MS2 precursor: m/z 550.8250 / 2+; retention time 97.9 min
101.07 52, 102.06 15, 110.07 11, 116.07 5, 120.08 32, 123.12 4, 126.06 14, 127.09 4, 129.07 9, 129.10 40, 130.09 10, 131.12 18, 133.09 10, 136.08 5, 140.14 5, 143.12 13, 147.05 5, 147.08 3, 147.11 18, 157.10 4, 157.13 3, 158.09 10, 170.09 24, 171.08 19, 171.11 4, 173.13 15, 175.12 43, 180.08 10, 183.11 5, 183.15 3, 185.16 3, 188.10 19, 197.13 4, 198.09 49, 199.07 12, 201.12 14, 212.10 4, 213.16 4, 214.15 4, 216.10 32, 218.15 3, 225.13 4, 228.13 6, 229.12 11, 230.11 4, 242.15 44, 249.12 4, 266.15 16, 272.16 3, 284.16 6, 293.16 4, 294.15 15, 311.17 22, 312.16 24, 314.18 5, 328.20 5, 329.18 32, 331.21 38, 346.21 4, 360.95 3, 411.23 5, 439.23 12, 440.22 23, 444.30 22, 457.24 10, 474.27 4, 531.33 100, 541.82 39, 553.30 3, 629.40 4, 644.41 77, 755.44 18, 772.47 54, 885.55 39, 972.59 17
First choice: QSLQLSIGVR - 99%
Elemental formula: C47H85N15O15; Monoisotopic mass: 1099.6350 Da; Bond coverage: 8 of 9; Source protein: Desmoglein-1 (DSG1, Q02413); Organism: Homo sapiens; Measured neutral mass: 1099.635 Da; Cleavage: one end was not made by the enzyme; Residues the ladder does not order: G8-V9
Fragment matches: [(175.12, "y(1)"), (331.21, "y(3)"), (444.30, "y(4)"), (531.33, "y(5)"), (644.41, "y(6)"), (772.47, "y(7)"), (885.55, "y(8)"), (972.59, "y(9)"), (216.10, "b(2)"), (329.18, "b(3)"), (457.24, "b(4)"), (158.09, "y(1)-17"), (314.18, "y(3)-17"), (755.44, "y(7)-17"), (198.09, "b(2)-18"), (199.07, "b(2)-17"), (311.17, "b(3)-18"), (312.16, "b(3)-17"), (439.23, "b(4)-18"), (440.22, "b(4)-17"), (553.30, "b(5)-17"), (101.07, "a(1)"), (188.10, "a(2)"), (541.82, "precursor-18^2"), (129.10, "internal-GV-28"), (143.12, "internal-IG-28"), (157.10, "internal-GV"), (171.11, "internal-IG"), (173.13, "internal-SL-28"), (183.11, "internal-SL-18"), (201.12, "internal-SL"), (214.15, "internal-LQ-28"), (242.15, "internal-LQ")]

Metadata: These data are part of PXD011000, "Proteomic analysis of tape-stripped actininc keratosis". Taxonomy: Homo sapiens. The sample: material: skin stratum corneum (tape strip); clinical group: normal skin. Cleaved with trypsin. The fragmentation method was HCD, and the measurements were made on Q Exactive.